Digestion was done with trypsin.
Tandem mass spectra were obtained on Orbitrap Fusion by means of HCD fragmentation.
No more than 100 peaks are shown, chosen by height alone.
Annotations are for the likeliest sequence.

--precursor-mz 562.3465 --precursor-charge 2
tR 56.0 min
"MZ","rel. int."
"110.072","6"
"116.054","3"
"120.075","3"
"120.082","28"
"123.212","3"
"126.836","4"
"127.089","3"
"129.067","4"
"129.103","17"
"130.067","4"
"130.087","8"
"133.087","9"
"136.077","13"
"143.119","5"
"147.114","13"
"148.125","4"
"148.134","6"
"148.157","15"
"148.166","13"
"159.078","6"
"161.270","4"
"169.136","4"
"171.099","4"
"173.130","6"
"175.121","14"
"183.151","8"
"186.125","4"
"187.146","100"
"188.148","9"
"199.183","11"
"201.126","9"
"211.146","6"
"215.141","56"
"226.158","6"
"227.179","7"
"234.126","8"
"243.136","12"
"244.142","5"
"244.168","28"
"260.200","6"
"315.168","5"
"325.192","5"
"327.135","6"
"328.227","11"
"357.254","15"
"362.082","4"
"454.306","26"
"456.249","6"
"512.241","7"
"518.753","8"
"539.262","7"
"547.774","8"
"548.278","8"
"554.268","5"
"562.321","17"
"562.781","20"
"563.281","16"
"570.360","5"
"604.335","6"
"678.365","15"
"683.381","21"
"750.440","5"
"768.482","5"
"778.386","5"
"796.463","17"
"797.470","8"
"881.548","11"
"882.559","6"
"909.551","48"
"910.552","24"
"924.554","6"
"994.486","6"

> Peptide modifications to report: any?
Negative.

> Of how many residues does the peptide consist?
Residue count: 10.

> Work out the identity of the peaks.
y1-H2O 129.103; y1-NH3 130.087; y1 147.114; internal PL-CO 183.151; a2 187.146; a2 isotope 188.148; internal IL-CO 199.183; internal PL 211.146; b2 215.141; y2-H2O 226.158; internal IL 227.179; y2 244.168; internal NDP 327.135; b3 328.227; y3 357.254; y4 454.306; internal LIND 456.249; y6 683.381; y7 796.463; y7 isotope 797.470; y8 909.551; y8 isotope 910.552

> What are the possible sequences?
TILINDPLPK
Probability correct: 99%

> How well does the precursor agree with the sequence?
The deviation from the calculated m/z of 562.3397 is +12.1 ppm.

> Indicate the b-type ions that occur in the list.
b2 and b3.

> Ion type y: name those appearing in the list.
y1, y2, y3, y4, y6, y7 and y8.